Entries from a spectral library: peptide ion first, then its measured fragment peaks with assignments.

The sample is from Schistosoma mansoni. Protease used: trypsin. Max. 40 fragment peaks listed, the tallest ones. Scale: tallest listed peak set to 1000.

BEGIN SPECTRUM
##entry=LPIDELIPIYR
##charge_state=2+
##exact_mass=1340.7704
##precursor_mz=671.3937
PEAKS
#1 (104.053 : 64)
#2 (120.081 : 99)
#3 (129.102 : 155)
#4 (130.086 : 35)
#5 (136.076 : 68) (immonium Y)
#6 (147.113 : 82)
#7 (175.119 : 99) (y1)
#8 (183.149 : 458) (a2)
#9 (199.181 : 48)
#10 (200.140 : 66)
#11 (201.087 : 41)
#12 (211.144 : 234) (b2)
#13 (228.134 : 207)
#14 (260.197 : 46)
#15 (321.156 : 35) (y2-NH3)
#16 (326.170 : 157) (PID internal)
#17 (331.235 : 54)
#18 (358.161 : 86) (IDE internal)
#19 (392.731 : 37)
#20 (392.778 : 73)
#21 (392.807 : 51)
#22 (398.240 : 39)
#23 (402.272 : 75)
#24 (435.205 : 69)
#25 (455.213 : 124) (PIDE internal)
#26 (473.310 : 77)
#27 (531.294 : 119) (y4-NH3)
#28 (540.303 : 39) (a5)
#29 (548.319 : 540) (y4)
#30 (568.299 : 131) (b5)
#31 (657.428 : 199)
#32 (661.403 : 219) (y5)
#33 (700.295 : 55)
#34 (774.484 : 260) (y6)
#35 (885.532 : 120)
#36 (903.531 : 325) (y7)
#37 (1000.563 : 330)
#38 (1018.556 : 1000) (y8)
#39 (1131.641 : 551) (y9)
#40 (1228.678 : 44)
END SPECTRUM
How sure: near certain

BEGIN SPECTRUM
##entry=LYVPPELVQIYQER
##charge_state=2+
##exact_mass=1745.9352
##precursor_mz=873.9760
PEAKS
#1 (129.102 : 35)
#2 (136.076 : 227) (immonium Y)
#3 (147.112 : 38)
#4 (175.119 : 111) (y1)
#5 (183.149 : 31)
#6 (189.087 : 33)
#7 (199.108 : 37) (PE-CO internal)
#8 (216.098 : 65)
#9 (223.108 : 118)
#10 (227.103 : 93) (PE internal)
#11 (230.078 : 31)
#12 (249.160 : 358) (a2)
#13 (251.102 : 94)
#14 (267.134 : 51)
#15 (277.154 : 277) (b2)
#16 (292.129 : 34) (YQ internal)
#17 (327.167 : 39)
#18 (340.187 : 60) (PEL internal)
#19 (392.913 : 41)
#20 (437.238 : 52) (PPEL internal)
#21 (469.243 : 30)
#22 (513.230 : 144)
#23 (595.282 : 139) (y4)
#24 (686.868 : 94)
#25 (708.368 : 55) (y5)
#26 (748.601 : 31)
#27 (777.448 : 39)
#28 (813.485 : 33)
#29 (836.423 : 247) (y6)
#30 (909.542 : 210)
#31 (935.496 : 209) (y7)
#32 (1048.576 : 109) (y8)
#33 (1056.607 : 45)
#34 (1057.496 : 41)
#35 (1167.475 : 43)
#36 (1177.614 : 77) (y9)
#37 (1274.672 : 505) (y10)
#38 (1371.728 : 1000) (y11)
#39 (1571.516 : 117)
#40 (1571.761 : 226)
END SPECTRUM
How sure: near certain

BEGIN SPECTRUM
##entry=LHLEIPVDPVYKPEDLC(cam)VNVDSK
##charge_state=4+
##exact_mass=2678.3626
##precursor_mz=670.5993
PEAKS
#1 (197.129 : 192) (PV internal)
#2 (234.124 : 51)
#3 (234.145 : 200) (y2)
#4 (251.150 : 291) (b2)
#5 (292.166 : 198) (YK internal)
#6 (312.156 : 407) (PVD internal)
#7 (342.130 : 64) (PED internal)
#8 (349.171 : 96) (y3)
#9 (360.191 : 78) (PVY internal)
#10 (364.234 : 186) (b3)
#11 (380.193 : 47) (HLE internal)
#12 (408.188 : 56)
#13 (448.239 : 51) (y4)
#14 (455.216 : 38) (PEDL internal)
#15 (465.283 : 55) (a4)
#16 (488.288 : 43) (PVYK internal)
#17 (493.277 : 554) (b4)
#18 (520.288 : 127)
#19 (562.284 : 198) (y5)
#20 (578.366 : 150) (a5)
#21 (590.331 : 39)
#22 (606.361 : 1000) (b5)
#23 (645.372 : 88)
#24 (661.352 : 168) (y6)
#25 (703.415 : 76) (b6)
#26 (802.481 : 40) (b7)
#27 (821.382 : 166) (y7)
#28 (829.417 : 47)
#29 (861.409 : 138)
#30 (917.513 : 80) (b8)
#31 (934.467 : 61) (y8)
#32 (942.492 : 43)
#33 (976.510 : 52)
#34 (1042.450 : 50)
#35 (1049.488 : 66) (y9)
#36 (1275.588 : 920) (y11)
#37 (1312.688 : 103)
#38 (1403.682 : 83) (y12)
#39 (1566.730 : 40)
#40 (1762.862 : 44) (y15)
END SPECTRUM
How sure: near certain

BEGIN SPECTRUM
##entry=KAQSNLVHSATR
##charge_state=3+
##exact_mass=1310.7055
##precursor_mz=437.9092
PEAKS
#1 (94.256 : 46)
#2 (99.770 : 62)
#3 (102.055 : 75)
#4 (110.071 : 978) (immonium H)
#5 (128.148 : 52)
#6 (129.102 : 926)
#7 (130.086 : 95)
#8 (146.765 : 41)
#9 (147.112 : 250)
#10 (159.479 : 50)
#11 (175.119 : 314) (y1)
#12 (200.103 : 64) (AQ internal)
#13 (235.623 : 40)
#14 (251.151 : 61)
#15 (259.142 : 46) (y2-NH3)
#16 (269.905 : 47)
#17 (276.106 : 41)
#18 (347.989 : 56)
#19 (348.036 : 46)
#20 (367.932 : 48)
#21 (401.619 : 92)
#22 (401.657 : 89)
#23 (401.694 : 117)
#24 (401.722 : 52)
#25 (434.236 : 684) (y4)
#26 (512.246 : 96) (b5-NH3)
#27 (540.170 : 56)
#28 (554.274 : 61)
#29 (571.295 : 1000) (y5)
#30 (590.346 : 61)
#31 (642.358 : 81) (b6)
#32 (646.314 : 121)
#33 (647.319 : 214)
#34 (670.363 : 205) (y6)
#35 (689.550 : 76)
#36 (746.387 : 95)
#37 (780.223 : 80)
#38 (783.447 : 94) (y7)
#39 (897.484 : 80) (y8)
#40 (984.523 : 155) (y9)
END SPECTRUM
How sure: near certain

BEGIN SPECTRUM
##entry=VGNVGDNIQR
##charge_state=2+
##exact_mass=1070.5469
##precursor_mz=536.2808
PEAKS
#1 (84.045 : 40) (immonium Q-NH3)
#2 (84.081 : 58)
#3 (86.097 : 112) (immonium L/I)
#4 (87.056 : 212) (immonium N)
#5 (101.071 : 41) (immonium Q)
#6 (110.071 : 41)
#7 (112.087 : 26) (immonium R-NH3)
#8 (120.081 : 16)
#9 (129.102 : 74) (a2)
#10 (136.076 : 306)
#11 (157.097 : 107) (b2)
#12 (172.071 : 60) (GN internal)
#13 (175.119 : 130) (y1)
#14 (186.124 : 124)
#15 (199.808 : 20)
#16 (200.139 : 23)
#17 (226.118 : 41)
#18 (243.145 : 25) (a3)
#19 (271.140 : 242) (b3)
#20 (286.151 : 42) (y2-NH3)
#21 (299.061 : 43)
#22 (303.177 : 51) (y2)
#23 (325.187 : 38)
#24 (342.214 : 87)
#25 (367.173 : 17)
#26 (416.262 : 26) (y3)
#27 (477.220 : 36)
#28 (530.236 : 19)
#29 (530.304 : 278) (y4)
#30 (645.330 : 104) (y5)
#31 (685.324 : 32) (y6-NH3)
#32 (702.352 : 1000) (y6)
#33 (801.421 : 198) (y7)
#34 (811.403 : 42)
#35 (898.436 : 16) (y8-NH3)
#36 (915.460 : 35) (y8)
#37 (955.453 : 80) (y9-NH3)
#38 (972.487 : 231) (y9)
#39 (983.453 : 20)
#40 (1070.513 : 54)
END SPECTRUM
How sure: near certain